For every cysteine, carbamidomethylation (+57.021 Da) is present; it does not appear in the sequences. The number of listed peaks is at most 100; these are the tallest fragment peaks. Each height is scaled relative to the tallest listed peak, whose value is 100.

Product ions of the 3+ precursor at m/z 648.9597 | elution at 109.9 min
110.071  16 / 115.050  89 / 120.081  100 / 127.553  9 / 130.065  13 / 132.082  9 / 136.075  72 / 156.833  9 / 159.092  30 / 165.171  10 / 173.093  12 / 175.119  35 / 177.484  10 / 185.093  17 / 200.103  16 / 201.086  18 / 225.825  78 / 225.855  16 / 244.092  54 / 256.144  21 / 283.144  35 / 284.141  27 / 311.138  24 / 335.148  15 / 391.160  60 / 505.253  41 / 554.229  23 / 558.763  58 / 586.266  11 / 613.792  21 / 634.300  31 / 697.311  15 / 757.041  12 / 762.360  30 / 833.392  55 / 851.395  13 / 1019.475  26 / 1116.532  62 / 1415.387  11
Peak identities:
ion	m/z
b1	115.05
F immonium	120.08
Y immonium	136.08
W immonium	159.09
internal-EA-CO	173.09
y1	175.12
internal-AQ	200.10
internal-EA	201.09
b2	244.09
internal-PW-CO	256.14
internal-FY-CO	283.14
internal-PW	284.14
internal-FY	311.14
y2	335.15
b3	391.16
y4	505.25
b4	554.23
y9²⁺	558.76
internal-FYFQ	586.27
y10-H2O²⁺	613.79
y5	634.30
y6	762.36
y7	833.39
y13²⁺	851.40
y8	1019.48
y9	1116.53
Peptide matches:
* (+43.01)-AEFYFQPWAQEAVCR (probable, 85%)
* other (unlikely, 15%)
Modifications: carbamylation on the N-terminus | Calculated monoisotopic mass: 1943.8625 Da | Precursor mass error: -2.7 ppm | Explained intensity: 81% | Backbone bonds with an ion: 12 of 14 | Source protein: SWI/SNF-related matrix-associated actin-dependent regulator of chromatin subfamily D member 1 (SMARCD1, Q96GM5)

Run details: organism=Homo sapiens. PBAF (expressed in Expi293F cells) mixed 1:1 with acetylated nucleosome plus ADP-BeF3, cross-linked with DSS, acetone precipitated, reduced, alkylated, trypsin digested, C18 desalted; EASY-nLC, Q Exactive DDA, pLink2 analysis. Sample conditions: strain: Expi293F; material: purified recombinant PBAF complex bound to acetylated nucleosome; treatment: DSS cross-linking with ADP-BeF3. Digestion protease: trypsin. Instrument = Q Exactive; fragmentation = HCD.